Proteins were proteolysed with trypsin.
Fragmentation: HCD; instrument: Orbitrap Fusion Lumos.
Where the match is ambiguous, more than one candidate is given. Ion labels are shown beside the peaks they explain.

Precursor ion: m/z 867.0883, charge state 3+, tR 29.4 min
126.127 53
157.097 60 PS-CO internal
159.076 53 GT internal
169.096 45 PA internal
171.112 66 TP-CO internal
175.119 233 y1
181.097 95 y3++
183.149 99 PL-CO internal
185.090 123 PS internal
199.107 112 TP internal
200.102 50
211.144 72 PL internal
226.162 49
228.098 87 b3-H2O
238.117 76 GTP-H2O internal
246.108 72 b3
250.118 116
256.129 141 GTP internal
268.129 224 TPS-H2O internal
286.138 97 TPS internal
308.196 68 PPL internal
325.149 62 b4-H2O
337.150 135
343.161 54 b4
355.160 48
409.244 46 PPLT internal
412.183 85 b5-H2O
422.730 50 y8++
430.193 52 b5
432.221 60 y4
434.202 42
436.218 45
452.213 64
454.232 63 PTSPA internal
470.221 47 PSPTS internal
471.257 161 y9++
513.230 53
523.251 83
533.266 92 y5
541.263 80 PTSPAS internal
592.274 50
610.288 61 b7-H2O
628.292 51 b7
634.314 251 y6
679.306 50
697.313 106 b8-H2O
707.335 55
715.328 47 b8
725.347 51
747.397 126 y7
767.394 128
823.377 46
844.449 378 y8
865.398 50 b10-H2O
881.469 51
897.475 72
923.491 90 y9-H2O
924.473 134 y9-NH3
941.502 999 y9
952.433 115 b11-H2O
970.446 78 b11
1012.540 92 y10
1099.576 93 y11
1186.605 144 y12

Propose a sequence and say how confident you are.
SGTPSPTSPASPTSSASSAPPLTTAADR (confidence 99%)

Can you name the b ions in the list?
b3, b4, b5, b7, b8 and b11.